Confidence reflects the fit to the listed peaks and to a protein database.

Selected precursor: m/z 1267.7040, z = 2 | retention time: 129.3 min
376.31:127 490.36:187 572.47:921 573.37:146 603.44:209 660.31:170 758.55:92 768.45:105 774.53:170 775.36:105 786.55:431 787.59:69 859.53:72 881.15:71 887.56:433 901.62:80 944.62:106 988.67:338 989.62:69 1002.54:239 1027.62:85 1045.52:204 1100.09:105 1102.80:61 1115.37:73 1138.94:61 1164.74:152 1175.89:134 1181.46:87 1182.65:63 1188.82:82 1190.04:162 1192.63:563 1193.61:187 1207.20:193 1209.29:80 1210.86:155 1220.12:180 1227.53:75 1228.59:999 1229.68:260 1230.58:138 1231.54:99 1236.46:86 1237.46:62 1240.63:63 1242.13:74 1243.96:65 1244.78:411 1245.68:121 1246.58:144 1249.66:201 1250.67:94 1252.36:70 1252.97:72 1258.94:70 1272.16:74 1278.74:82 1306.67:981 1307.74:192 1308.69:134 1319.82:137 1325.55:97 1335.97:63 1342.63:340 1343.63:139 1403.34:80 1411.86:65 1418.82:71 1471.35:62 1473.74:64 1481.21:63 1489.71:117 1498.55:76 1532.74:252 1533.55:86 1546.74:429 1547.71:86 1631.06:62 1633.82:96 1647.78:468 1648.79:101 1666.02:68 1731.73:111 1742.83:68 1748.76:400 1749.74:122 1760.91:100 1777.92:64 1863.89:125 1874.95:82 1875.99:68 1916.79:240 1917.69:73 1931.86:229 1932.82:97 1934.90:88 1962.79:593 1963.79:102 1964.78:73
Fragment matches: 376.31 y1 +K[+229.1629], 572.47 y3 +PV, 786.55 y5 +S[+27.9949]V, 901.62 y6 +D, 1002.54 y7 +T, 1228.59 y9 +PE, 1342.63 y10 +N, 1489.71 y11 +F, 1546.74 y12 +G, 1647.78 y13 +T, 1760.91 y14 +L, 881.15 y14^2, 1874.95 y15 +N, 1931.86 y16 +G, 490.36 b2 +[+229.1629]-FL, 603.44 b3 +L, 660.31 b4 +G, 774.53 b5 +N, 887.56 b6 +L, 988.67 b7 +T, 1045.52 b8 +G, 1192.63 b9 +F, 1306.67 b10 +N, 1532.74 b12 +PE, 1633.82 b13 +T, 1748.76 b14 +D, 1863.89 b15 +S[+27.9949], 1962.79 b16 +V, 768.45 y5-H2O, 1325.55 y10-NH3, 1742.83 y14-H2O, 1027.62 b8-H2O, 1731.73 b14-NH3, 859.53 a6, 1934.90 a16, 573.37 y3 M+1, 775.36 b5 M+1, 787.59 y5 M+1, 989.62 b7 M+1, 1193.61 b9 M+1, 1229.68 y9 M+1, 1307.74 b10 M+1, 1343.63 y10 M+1, 1533.55 b12 M+1, 1547.71 y12 M+1, 1648.79 y13 M+1, 1749.74 b14 M+1, 1875.99 y15 M+1, 1932.82 y16 M+1, 1963.79 b16 M+1
Proposed sequence: [+229.1629]-FLLGNLTGFNPETDS[+27.9949]VPVK[+229.1629]
P(correct): 0.90
Other candidates: none
Modifications: a TMT 6/10/11-plex tag on the N-terminus, formylation on S15 and a TMT 6/10/11-plex tag on K19
Theoretical neutral mass: 2533.3834 Da
Precursor mass error: +4.0 ppm
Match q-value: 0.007
Source protein: Isoleucine--tRNA ligase, mitochondrial (Iars2, Q8BIJ6)
Residues: 732-750
Taxon: Mus musculus
Stretches of unproven order: F1-L2, P11-E12, P17-V18

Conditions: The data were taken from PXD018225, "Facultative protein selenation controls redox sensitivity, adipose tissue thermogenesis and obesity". The sample was obtained from Mus musculus. Peptides were generated by digestion with trypsin. Precursors were fragmented using CID; instrument: LTQ Orbitrap Velos. Low-resolution MS/MS; allow 0.5 m/z on fragment masses.